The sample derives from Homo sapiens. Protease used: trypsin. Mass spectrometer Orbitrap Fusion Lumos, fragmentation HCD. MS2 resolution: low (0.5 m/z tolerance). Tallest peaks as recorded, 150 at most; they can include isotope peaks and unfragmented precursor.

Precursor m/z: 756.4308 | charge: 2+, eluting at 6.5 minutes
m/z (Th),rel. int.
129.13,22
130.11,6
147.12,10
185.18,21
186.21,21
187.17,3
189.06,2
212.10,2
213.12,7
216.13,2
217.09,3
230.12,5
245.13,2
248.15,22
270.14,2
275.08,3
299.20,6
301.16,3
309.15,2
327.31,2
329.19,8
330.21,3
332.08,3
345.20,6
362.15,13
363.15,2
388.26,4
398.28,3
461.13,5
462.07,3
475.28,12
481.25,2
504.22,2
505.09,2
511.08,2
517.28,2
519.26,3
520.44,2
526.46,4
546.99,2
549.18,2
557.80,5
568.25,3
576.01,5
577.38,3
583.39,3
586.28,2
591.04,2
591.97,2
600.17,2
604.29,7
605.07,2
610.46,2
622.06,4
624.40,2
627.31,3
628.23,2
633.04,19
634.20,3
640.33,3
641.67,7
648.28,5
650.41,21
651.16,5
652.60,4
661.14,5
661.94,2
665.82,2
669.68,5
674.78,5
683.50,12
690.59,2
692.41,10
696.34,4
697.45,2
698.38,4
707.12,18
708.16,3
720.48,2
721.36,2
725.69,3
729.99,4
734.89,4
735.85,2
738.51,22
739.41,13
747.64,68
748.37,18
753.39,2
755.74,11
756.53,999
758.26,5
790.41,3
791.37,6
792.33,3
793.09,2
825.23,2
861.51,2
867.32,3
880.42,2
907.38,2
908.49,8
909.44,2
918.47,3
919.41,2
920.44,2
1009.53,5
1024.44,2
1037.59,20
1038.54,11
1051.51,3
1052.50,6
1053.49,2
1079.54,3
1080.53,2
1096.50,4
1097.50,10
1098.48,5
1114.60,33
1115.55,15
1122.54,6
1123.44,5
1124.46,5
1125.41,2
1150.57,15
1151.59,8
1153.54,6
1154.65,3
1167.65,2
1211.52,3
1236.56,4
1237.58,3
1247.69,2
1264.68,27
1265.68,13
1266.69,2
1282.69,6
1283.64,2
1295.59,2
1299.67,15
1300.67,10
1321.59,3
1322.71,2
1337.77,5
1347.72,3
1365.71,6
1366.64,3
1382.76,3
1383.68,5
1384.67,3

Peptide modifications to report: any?
No, none.

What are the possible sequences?
VLGKPRQEELNTK (99%)

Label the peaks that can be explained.
y1 147.12 | y2 248.15 | y3 362.15 | y4 475.28 | y5 604.29 | y7 861.51 | y9 1114.60 | y11 1299.67 | y11^2+ 650.41 | y12^2+ 707.12 | b2 213.12 | b3 270.14 | b4 398.28 | b8 908.49 | b9 1037.59 | b10 1150.57 | b11 1264.68 | b11^2+ 633.04 | b12 1365.71 | b12^2+ 683.50 | y1-18 129.13 | y2-18 230.12 | y3-17 345.20 | y5-18 586.28 | y9-17 1097.50 | y11-17 1282.69 | b11-17 1247.69 | b12-18 1347.72 | a2 185.18 | precursor-18^2+ 747.64 | precursor-17^2+ 748.37 | y3 isotope 363.15 | b8 isotope 909.44 | b9 isotope 1038.54 | y9-17 isotope 1098.48 | y9 isotope 1115.55 | b10 isotope 1151.59 | b11 isotope 1265.68 | y11-17 isotope 1283.64 | y11 isotope 1300.67 | b12 isotope 1366.64